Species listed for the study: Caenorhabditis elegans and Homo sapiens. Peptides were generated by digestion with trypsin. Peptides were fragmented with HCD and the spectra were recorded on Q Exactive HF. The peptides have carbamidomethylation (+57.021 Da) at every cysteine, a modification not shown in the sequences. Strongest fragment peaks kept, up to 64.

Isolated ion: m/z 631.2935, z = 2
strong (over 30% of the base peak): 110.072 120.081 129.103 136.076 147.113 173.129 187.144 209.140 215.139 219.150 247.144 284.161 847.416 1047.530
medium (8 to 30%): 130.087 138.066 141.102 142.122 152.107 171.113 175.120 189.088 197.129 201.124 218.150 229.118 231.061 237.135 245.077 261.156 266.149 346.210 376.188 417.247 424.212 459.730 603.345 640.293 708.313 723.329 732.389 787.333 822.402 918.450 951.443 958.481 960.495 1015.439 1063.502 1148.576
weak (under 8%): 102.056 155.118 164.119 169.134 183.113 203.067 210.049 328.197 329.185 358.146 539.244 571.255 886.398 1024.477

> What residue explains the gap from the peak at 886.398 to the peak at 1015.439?
Taking the difference yields 129.041, in agreement with glutamate (E), residue mass 129.043.

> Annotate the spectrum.
147.113: y1 +K
261.156: y2 +N
539.244: y4 +DY
640.293: y5 +T
787.333: y6 +M[Oxidation]
886.398: y7 +V
1015.439: y8 +E
247.144: b2 +FV
376.188: b3 +E
129.103: y1-H2O
130.087: y1-NH3
723.329: y6-CH4SO
822.402: y7-CH4SO
951.443: y8-CH4SO
219.150: a2
102.056: imm. E
120.081: imm. F
136.076: imm. Y

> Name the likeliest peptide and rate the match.
FVEVM[Oxidation]TDYNK
Match probability: 0.99
Probable second peptide in the scan: LTSIDESVAQAK, charge 2, m/z 631.34; its peaks: b2 215.139, y2 218.150, y3 346.210, y4 417.247, y6 603.345, y7 732.389, y8 847.416, y9 960.495, y10 1047.530, y11 1148.576